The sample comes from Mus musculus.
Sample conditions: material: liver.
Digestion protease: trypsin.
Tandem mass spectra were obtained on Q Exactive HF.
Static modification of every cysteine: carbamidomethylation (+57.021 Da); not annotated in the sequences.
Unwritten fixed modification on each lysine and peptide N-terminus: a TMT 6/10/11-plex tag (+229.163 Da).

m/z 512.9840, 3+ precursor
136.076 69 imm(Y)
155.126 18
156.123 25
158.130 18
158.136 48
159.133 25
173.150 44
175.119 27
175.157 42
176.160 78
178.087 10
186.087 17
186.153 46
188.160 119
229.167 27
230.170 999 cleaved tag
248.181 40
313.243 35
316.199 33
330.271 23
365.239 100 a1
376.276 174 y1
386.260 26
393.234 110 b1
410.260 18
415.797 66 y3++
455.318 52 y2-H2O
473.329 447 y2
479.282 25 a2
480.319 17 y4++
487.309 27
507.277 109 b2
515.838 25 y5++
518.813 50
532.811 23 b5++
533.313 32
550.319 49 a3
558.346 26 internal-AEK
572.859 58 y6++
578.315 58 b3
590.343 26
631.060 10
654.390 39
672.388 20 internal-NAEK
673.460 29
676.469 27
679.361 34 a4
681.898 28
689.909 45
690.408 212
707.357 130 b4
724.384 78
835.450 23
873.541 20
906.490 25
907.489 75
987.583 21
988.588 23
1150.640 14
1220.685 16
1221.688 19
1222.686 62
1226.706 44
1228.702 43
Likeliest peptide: YNAEKPK (confident, 99%)
Elemental formula: C62[13C]12H120N13[15N]3O18; Calculated monoisotopic mass: 1535.9280 Da; Precursor error: +1.4 ppm; Share of listed intensity explained: 60%; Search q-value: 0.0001; Protein match: Catalase (Cat, P24270); Taxon: Mus musculus